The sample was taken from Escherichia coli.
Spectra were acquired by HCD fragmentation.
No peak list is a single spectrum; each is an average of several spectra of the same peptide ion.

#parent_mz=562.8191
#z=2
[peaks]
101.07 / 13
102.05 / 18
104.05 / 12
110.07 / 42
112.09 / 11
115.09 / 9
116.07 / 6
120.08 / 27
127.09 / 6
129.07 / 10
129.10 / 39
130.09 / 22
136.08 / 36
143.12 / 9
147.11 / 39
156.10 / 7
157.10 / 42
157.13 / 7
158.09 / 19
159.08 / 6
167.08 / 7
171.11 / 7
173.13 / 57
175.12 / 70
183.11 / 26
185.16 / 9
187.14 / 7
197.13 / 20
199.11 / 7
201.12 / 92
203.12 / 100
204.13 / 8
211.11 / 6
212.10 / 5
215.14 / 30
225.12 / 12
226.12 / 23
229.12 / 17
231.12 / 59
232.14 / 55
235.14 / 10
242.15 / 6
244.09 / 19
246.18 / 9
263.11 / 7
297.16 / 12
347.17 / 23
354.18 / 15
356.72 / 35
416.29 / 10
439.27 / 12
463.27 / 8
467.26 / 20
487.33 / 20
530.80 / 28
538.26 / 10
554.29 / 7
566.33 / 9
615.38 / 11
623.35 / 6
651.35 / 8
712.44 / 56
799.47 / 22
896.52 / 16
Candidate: EVPSPQAGIVK [high]
Molecular formula: C50H85N13O16 | Monoisotopic mass: 1123.6237 Da | Explained intensity: 36% | Bonds covered: 8 of 10 | Protein: Dihydrolipoyllysine-residue acetyltransferase component of pyruvate dehydrogenase complex (aceF, P06959) | Location: 45-55 | Order not shown by the fragments: E1-V2, G8-I9
Peak annotations: 101.07 [immonium Q], 102.05 [a1], 129.10 [y1-H2O], 130.09 [y1-NH3], 147.11 [y1], 201.12 [a2], 211.11 [b2-H2O], 229.12 [b2], 242.15 [AGI internal], 246.18 [y2], 297.16 [PQA internal], 354.18 [PQAG internal], 356.72 [y7(2+)], 416.29 [y4], 467.26 [PQAGI internal], 487.33 [y5], 538.26 [PSPQAG internal], 566.33 [PQAGIV internal], 615.38 [y6], 712.44 [y7], 799.47 [y8], 896.52 [y9]